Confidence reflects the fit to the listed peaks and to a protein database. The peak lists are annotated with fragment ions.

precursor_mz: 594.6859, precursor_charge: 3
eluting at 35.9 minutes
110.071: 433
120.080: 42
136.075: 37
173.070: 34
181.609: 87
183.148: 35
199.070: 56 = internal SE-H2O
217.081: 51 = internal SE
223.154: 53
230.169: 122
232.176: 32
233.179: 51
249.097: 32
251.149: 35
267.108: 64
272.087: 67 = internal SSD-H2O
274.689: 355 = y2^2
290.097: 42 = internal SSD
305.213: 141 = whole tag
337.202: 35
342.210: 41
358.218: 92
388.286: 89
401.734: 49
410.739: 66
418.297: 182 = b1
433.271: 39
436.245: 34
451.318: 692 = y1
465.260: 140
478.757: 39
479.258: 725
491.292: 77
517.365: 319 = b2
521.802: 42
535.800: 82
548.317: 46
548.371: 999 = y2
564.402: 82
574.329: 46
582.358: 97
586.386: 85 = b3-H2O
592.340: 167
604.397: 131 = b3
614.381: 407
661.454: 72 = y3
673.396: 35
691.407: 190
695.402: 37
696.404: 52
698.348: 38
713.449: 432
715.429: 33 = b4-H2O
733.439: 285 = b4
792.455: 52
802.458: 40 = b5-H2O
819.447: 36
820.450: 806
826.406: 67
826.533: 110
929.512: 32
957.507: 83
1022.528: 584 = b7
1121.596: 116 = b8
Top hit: (+304.21)-LVSESSDVLPK(+304.21)
Posterior probability: 99%
Molecular formula: C67[13C]14H138N14[15N]4O25
Monoisotopic mass: 1781.0432 Da
Mass error: -4.1 ppm
Backbone bonds with an ion: 8 of 10
Measured neutral mass: 1781.036 Da
Stretches of unproven order: S5-D7

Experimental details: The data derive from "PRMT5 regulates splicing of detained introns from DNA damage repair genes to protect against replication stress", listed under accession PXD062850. Sample origin: Homo sapiens. The sample: material: Merkel cell carcinoma cells. Proteins were proteolysed with trypsin. The peptide ions were fragmented by HCD; the mass spectrometer was Orbitrap Eclipse.